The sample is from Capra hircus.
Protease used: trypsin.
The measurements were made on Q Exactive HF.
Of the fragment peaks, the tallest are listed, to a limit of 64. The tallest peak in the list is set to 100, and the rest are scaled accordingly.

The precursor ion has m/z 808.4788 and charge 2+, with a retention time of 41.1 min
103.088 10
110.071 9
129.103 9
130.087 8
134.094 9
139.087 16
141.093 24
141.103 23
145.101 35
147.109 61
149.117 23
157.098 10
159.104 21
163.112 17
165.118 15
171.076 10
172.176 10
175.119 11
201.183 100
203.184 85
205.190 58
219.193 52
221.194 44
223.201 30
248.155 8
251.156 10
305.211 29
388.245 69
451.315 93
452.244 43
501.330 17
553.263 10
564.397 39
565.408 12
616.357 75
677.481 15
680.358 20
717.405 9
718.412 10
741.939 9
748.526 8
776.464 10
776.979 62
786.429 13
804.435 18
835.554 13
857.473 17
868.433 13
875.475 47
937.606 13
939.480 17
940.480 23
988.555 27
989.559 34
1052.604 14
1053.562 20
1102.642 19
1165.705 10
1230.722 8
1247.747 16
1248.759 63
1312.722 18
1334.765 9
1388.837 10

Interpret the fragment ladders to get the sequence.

For the precursor at m/z 808.4788 in charge state 2+, the neutral mass is 1614.943 Da.

With water plus a proton (19.018) as the starting point, the y ladder from the C-terminus reads:
y1 451.315: +432.297 = K(+304.21)
y2 564.397: +113.082 = L/I
y3 677.481: +113.084 = L/I
y4 748.526: +71.045 = A
y5 835.554: +87.028 = S
Step from the final y ion to the whole peptide (MH+): 780.40 = an open gap

The b ladder begins at 1.007 (a proton) and is read from the N-terminus:
b1 452.244: +451.237 = M(+15.99) with the terminal +304.21
b3 680.358: +228.114 = a mass that would fit D + L/I, or E + V
b5 868.433: +188.075 = a mass that would fit G + M, or S + T
b6 939.480: +71.047 = A
The gap from the last b ion to the whole peptide (MH+, less water) is 658.46, which corresponds to an open gap

Given the precursor mass, the b ion at 680.358 and the y ion at 835.554 break bonds that are 101.05 apart: T

Sequence with mass gaps: [+304.2054]-M[+15.9949]{228.114}TSALLK[+304.2054]. L is written for L/I.

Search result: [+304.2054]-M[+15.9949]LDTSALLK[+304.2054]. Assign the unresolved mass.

LD weighs 228.111, for the gap of 228.114.
Total: 1614.948 Da calculated, 1614.943 Da from the precursor.

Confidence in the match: 99%
Labelled peaks: {"tag ion": 305.21, "y(1)": 451.32, "b(1)": 452.24, "b(2)-CH4SO": 501.33, "y(2)": 564.40, "b(3)-CH4SO": 616.36, "y(3)": 677.48, "b(3)": 680.36, "b(4)-CH4SO": 717.41, "y(4)": 748.53, "b(5)-CH4SO": 804.44, "y(5)": 835.55, "b(5)": 868.43, "b(6)-CH4SO": 875.48, "b(6)": 939.48, "b(7)-CH4SO": 988.56}